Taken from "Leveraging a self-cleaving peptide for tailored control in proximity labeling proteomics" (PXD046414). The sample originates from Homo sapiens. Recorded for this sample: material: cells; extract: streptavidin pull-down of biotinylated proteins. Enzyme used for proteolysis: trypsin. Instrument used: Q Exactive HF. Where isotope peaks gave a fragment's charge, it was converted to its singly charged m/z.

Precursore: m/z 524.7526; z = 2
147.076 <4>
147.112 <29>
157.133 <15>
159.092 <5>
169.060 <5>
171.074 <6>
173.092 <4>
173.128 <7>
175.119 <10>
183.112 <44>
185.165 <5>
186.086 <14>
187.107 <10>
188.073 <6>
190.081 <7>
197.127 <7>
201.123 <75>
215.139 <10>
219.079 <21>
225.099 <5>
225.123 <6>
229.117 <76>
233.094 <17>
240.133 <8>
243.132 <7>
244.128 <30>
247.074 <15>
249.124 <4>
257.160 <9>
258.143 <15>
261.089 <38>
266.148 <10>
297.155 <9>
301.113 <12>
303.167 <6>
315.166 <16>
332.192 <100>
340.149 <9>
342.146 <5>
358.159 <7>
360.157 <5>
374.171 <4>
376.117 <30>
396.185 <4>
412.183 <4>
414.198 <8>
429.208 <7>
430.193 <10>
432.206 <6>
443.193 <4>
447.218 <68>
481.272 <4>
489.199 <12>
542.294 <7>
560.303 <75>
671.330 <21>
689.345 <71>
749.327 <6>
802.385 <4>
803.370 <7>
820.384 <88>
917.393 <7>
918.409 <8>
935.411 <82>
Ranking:
- LDMEIDGQK (confidence 99%)
Modified residues: none | Chemical formula: C43H73N11O17S | Monoisotopic mass: 1047.4907 Da | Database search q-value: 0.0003 | Protein: SWI/SNF-related matrix-associated actin-dependent regulator of chromatin subfamily B member 1 (SMARCB1, Q12824) | Location: 191-199 | Measured neutral mass: 1047.491 Da | Order taken from the database: G7-Q8
Peaks accounted for:
mz,ion
147.112,y1
332.192,y3
447.218,y4
560.303,y5
689.345,y6
820.384,y7
935.411,y8
229.117,b2
360.157,b3
489.199,b4
257.160,y2-H2O
258.143,y2-NH3
315.166,y3-NH3
429.208,y4-H2O
430.193,y4-NH3
542.294,y5-H2O
671.330,y6-H2O
917.393,y8-H2O
342.146,b3-H2O
201.123,a2
186.086,GQ internal
215.139,EI-CO internal
219.079,DM-CO internal
225.123,EI-H2O internal
233.094,ME-CO internal
243.132,EI internal
247.074,DM internal
261.089,ME internal
301.113,DGQ internal
340.149,EID-H2O internal
358.159,EID internal
374.171,MEI internal
376.117,DME internal
414.198,IDGQ internal